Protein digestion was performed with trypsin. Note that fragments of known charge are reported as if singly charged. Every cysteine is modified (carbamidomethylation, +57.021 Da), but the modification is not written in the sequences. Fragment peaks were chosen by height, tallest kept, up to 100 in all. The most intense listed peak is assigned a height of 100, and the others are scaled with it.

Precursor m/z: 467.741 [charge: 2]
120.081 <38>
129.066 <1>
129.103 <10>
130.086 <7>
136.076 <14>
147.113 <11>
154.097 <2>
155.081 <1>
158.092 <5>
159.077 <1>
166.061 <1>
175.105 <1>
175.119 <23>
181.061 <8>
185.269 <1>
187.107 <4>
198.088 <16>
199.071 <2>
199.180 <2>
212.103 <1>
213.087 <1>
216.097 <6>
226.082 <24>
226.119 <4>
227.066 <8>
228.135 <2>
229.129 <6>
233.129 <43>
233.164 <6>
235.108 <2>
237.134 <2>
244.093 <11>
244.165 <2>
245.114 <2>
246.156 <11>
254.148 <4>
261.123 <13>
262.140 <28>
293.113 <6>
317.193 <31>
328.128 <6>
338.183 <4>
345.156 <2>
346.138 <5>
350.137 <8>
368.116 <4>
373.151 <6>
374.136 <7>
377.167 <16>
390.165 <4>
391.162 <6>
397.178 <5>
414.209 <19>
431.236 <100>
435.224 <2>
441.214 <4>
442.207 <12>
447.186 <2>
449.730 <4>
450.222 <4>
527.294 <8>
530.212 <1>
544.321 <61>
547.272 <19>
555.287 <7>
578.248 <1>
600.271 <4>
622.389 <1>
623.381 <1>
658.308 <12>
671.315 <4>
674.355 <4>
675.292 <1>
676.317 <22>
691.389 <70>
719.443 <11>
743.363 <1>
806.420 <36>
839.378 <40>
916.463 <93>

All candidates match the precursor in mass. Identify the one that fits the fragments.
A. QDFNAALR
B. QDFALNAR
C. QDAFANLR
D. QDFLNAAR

D, that is, QDFLNAAR. Matched b and y ions: 6 for A, 7 for B, 4 for C and 9 for D.

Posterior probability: 99%
Assignments:
* 175.119 = y1
* 246.156 = y2
* 317.193 = y3
* 431.236 = y4
* 544.321 = y5
* 691.389 = y6
* 806.420 = y7
* 244.093 = b2
* 391.162 = b3
* 158.092 = y1-NH3
* 229.129 = y2-NH3
* 414.209 = y4-NH3
* 527.294 = y5-NH3
* 226.082 = b2-H2O
* 227.066 = b2-NH3
* 373.151 = b3-H2O
* 374.136 = b3-NH3
* 671.315 = b6-H2O
* 216.097 = a2
* 228.135 = int(LN)
* 120.081 = immonium F